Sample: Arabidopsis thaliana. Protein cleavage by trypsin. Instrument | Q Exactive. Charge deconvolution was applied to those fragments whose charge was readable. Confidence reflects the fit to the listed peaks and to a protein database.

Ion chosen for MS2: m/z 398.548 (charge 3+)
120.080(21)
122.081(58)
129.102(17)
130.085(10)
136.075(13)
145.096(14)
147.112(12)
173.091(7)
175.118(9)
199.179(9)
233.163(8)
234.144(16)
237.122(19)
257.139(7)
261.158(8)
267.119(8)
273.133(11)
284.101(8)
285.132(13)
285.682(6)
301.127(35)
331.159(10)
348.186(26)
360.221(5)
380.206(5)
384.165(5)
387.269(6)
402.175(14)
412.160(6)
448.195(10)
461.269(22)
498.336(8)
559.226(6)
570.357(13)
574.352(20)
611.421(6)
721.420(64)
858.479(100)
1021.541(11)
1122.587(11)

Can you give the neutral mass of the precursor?
(m/z − 1.00728) × 3 = 1192.622 Da.

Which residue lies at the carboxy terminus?
The residue is lysine (K).

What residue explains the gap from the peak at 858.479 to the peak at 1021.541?
The gap comes to 163.062. The residue that fits is tyrosine (Y), residue mass 163.063.

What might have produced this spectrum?
ATYHFLINSK
How sure: confident, 99%

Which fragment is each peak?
[(858.479, "y7"), (721.420, "y6"), (301.127, "internal YH"), (348.186, "y3"), (461.269, "y4"), (120.080, "F immonium"), (574.352, "y5"), (129.102, "y1-H2O"), (234.144, "y2"), (402.175, "internal TYH"), (145.096, "a2"), (285.132, "internal HF"), (136.075, "Y immonium"), (147.112, "y1"), (1122.587, "y9"), (273.133, "internal YH-CO"), (1021.541, "y8"), (448.195, "internal YHF"), (331.159, "y3-NH3"), (130.085, "y1-NH3"), (261.158, "internal FL"), (233.163, "internal FL-CO"), (173.091, "b2"), (257.139, "internal HF-CO"), (384.165, "internal TYH-H2O")]

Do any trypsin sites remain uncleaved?
No missed cleavages.

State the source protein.
Pentatricopeptide repeat-containing protein At3g15590, mitochondrial (At3g15590, Q9LRP6), residues 312 to 321; it is shared, with other genes numbering 4.

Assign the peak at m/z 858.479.
That peak, m/z 858.479, is y7: the last 7 residues (HFLINSK), charge 1+.